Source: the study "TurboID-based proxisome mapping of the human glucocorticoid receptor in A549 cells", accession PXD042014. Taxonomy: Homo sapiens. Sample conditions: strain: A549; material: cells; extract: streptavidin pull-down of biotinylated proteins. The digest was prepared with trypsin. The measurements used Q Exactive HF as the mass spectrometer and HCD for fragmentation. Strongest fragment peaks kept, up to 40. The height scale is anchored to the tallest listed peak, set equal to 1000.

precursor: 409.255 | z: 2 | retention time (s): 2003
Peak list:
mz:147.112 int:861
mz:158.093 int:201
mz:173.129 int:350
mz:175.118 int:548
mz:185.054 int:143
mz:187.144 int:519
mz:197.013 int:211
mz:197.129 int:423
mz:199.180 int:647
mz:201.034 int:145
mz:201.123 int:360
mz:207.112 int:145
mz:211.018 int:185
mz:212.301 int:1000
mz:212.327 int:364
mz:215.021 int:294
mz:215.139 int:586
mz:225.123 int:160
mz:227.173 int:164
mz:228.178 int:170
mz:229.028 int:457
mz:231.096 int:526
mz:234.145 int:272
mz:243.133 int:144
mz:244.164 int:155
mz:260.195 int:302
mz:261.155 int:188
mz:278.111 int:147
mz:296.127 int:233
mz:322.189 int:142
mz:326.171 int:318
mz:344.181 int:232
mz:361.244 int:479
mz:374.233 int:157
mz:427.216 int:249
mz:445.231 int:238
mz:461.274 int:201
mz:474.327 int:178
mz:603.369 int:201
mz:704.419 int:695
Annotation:
y1	147.112
y6	704.419
b2	215.139
a2	187.144
y3	361.244
b2-H2O	197.129
b3-H2O	326.171
y2	260.195
internal-TELT	445.231
b3	344.181
y5	603.369
y4	474.327
Putative IDs:
  ITELTLK	0.99
Modified residues: none
Calculated monoisotopic mass: 816.4957 Da
Explained intensity: 39%
Bond coverage: 6 of 6
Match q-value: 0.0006
Protein's organism: Homo sapiens
Measured neutral mass: 816.495 Da
Order not fixed by the main ion series: none